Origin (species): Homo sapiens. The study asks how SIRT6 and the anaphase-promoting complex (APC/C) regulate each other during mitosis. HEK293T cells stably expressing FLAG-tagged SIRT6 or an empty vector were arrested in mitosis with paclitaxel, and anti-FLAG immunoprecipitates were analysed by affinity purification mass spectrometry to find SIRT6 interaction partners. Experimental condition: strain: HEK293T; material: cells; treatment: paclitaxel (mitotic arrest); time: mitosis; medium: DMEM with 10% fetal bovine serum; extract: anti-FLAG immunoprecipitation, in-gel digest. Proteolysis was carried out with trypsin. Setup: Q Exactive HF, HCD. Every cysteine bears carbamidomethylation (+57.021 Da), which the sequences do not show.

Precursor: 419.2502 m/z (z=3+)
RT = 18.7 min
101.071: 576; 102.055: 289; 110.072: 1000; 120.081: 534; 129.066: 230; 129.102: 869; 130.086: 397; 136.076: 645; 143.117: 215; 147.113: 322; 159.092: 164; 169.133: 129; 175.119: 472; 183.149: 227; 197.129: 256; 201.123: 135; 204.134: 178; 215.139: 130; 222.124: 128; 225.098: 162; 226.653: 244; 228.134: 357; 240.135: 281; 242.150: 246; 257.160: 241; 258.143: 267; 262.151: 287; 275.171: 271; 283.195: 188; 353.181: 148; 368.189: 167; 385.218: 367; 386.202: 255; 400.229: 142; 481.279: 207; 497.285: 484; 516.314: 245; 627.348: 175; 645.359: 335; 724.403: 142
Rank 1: QKQLLELQQK
Confidence: secure, 99%
Close rivals: none
Modifications: none | Calculated mass: 1254.7296 Da | Precursor error: -0.6 ppm | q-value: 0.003 | From protein: Pre-mRNA cleavage complex 2 protein Pcf11 (PCF11, O94913) | Protein positions: 212-221 | Taxon: Homo sapiens
Fragment assignments: a1 (101.071) | imm. E (102.055) | b2-18^2+ (120.081) | y1-18 (129.102) | y1-17 (130.086) | y1 (147.113) | b2-17 (240.135) | b2 (257.160) | y2-17 (258.143) | y2 (275.171) | b3-17 (368.189) | b3 (385.218) | y3-17 (386.202) | b4-17 (481.279) | y4 (516.314) | y5-18 (627.348) | y5 (645.359)